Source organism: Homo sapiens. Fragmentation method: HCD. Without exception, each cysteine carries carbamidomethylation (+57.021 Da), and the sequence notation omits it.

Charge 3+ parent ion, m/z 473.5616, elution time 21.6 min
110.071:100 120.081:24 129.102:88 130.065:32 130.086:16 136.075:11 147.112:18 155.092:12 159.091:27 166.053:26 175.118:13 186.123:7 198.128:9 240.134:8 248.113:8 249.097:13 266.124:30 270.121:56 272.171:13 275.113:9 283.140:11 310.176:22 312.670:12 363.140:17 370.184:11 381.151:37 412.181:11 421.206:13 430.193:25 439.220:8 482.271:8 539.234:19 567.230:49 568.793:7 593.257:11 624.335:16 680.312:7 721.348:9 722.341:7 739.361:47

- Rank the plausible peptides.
  HQDWLN[Deamidated]GKEYK
ID confidence: 99%

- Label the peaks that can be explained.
  110.071 [H immonium], 129.102 [y(1)-H2O], 130.086 [y(1)-NH3], 136.075 [Y immonium], 147.112 [y(1)], 159.091 [W immonium], 186.123 [int. GK], 248.113 [b(2)-H2O], 249.097 [b(2)-NH3], 266.124 [b(2)], 275.113 [b(4)-H2O^2], 310.176 [y(2)], 312.670 [y(5)^2], 363.140 [b(3)-H2O], 370.184 [y(6)^2], 381.151 [b(3)], 421.206 [y(3)-H2O], 430.193 [int. N[Deamidated]GKE], 439.220 [y(3)], 539.234 [a(4)], 567.230 [b(4)], 624.335 [y(5)], 680.312 [b(5)], 721.348 [y(6)-H2O], 722.341 [y(6)-NH3], 739.361 [y(6)]

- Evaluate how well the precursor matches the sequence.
  Calculated m/z 473.5615 implies an error of +0.2 ppm.

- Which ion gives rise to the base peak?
  The peak at m/z 110.071 is the ion H immonium, which here means the immonium ion of histidine.

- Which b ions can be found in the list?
  b2, b3, b4 and b5.

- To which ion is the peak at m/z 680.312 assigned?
  m/z 680.312, ion b(5), the first 5 residues (HQDWL), charge 1+.